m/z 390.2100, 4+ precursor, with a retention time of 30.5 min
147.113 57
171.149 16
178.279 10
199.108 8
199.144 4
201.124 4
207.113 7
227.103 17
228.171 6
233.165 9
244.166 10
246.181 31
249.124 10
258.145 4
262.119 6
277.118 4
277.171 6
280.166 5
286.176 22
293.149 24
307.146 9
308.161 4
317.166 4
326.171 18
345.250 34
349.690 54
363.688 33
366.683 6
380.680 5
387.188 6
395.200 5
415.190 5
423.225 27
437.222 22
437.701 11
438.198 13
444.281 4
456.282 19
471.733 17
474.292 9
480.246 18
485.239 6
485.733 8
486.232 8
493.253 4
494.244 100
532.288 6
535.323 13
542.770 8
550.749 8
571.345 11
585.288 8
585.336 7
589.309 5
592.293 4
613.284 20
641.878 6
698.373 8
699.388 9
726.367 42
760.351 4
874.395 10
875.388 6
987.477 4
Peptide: LFRDGHFNPEVVK
ID confidence: firm, 99%
Alternative assignments: none found
Molecular formula: C72H108N20O19
Share of listed intensity explained: 59%
Bond coverage: 9 of 12
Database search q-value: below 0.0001
Measured neutral mass: 1556.811 Da
Order not fixed by the main ion series: L1-D4
Fragment matches: y1 (147.113) | y2 (246.181) | y3 (345.250) | y4 (474.292) | y5 (571.345) | y5 2+ (286.176) | b4 (532.288) | b5 (589.309) | b6 (726.367) | b6 2+ (363.688) | b7 2+ (437.222) | b8 (987.477) | b8 2+ (494.244) | b9 2+ (542.770) | y2-H2O (228.171) | y4-H2O (456.282) | y5-H2O 2+ (277.171) | b8-H2O 2+ (485.239) | b8-NH3 2+ (485.733) | a2 (233.165) | a6 (698.373) | internal VV-CO (171.149) | internal PE-CO (199.108) | internal VV (199.144) | internal PE (227.103) | internal FN (262.119) | internal PEV-H2O (308.161) | internal PEV (326.171) | b8-NH3 2+ iso1 (486.232)

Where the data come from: Species in the dataset: Homo sapiens and Mus musculus. The sample: genotype: JMJD5 catalytically dead mutant. Digested with trypsin. Instrument and fragmentation method: Orbitrap Fusion Lumos, HCD.